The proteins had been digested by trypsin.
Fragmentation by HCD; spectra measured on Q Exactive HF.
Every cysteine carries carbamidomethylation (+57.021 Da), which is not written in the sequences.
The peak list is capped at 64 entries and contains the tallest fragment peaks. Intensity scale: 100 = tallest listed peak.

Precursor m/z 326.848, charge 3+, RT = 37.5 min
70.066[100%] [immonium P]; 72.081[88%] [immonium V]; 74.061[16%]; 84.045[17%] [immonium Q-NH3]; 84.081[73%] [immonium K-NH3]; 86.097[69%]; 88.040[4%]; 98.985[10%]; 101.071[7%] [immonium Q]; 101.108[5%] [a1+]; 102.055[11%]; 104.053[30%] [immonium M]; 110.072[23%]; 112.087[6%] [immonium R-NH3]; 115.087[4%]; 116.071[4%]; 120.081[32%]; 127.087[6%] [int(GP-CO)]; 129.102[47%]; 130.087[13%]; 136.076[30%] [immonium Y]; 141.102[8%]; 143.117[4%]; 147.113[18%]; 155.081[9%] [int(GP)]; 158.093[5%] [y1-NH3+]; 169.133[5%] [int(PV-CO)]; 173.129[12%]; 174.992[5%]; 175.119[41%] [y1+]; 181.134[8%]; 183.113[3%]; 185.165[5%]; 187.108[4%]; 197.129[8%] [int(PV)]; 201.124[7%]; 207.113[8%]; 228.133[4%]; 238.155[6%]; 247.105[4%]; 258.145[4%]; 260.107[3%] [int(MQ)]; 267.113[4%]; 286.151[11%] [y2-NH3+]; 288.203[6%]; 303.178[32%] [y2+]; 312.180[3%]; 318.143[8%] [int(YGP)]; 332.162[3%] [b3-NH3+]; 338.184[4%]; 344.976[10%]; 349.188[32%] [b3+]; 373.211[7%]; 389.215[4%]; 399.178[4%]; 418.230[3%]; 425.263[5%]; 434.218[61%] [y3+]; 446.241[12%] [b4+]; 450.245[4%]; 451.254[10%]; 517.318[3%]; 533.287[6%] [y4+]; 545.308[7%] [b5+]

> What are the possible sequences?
{"KYGPVMQR": "98%"}

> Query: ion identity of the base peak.
Identity of m/z 70.066: immonium P - the immonium ion of proline.

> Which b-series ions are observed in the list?
b3, b4 and b5.